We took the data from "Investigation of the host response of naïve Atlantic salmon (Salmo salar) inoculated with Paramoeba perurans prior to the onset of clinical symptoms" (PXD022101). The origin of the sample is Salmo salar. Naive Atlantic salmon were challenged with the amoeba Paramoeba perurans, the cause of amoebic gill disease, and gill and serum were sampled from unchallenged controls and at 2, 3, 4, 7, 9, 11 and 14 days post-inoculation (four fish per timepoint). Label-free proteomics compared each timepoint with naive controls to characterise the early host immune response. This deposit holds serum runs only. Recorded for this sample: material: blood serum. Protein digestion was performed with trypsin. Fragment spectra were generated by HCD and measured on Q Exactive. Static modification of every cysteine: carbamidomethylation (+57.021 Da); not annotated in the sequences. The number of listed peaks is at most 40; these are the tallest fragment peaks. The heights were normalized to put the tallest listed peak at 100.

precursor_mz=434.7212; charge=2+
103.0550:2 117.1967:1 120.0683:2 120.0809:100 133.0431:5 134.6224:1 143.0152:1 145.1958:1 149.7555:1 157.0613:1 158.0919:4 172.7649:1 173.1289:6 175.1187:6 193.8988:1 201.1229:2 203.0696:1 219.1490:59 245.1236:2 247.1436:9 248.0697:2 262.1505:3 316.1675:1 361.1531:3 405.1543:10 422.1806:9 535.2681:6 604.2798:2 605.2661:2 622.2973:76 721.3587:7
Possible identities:
1. FVSICSR | 0.99
Modifications: only the fixed ones
Explained intensity: 96%
Bond coverage: 6 of 6
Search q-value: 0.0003
Neutral mass: 867.428 Da
Fragment annotation: imm(F) 120.0809; imm(C(cam)) 133.0431; y1-NH3 158.0919; internal SI-CO 173.1289; y1 175.1187; internal SI 201.1229; a2 219.1490; y2-NH3 245.1236; b2 247.1436; internal CS 248.0697; y2 262.1505; b3-H2O 316.1675; internal SIC 361.1531; y3-NH3 405.1543; y3 422.1806; y4 535.2681; y5-H2O 604.2798; y5-NH3 605.2661; y5 622.2973; y6 721.3587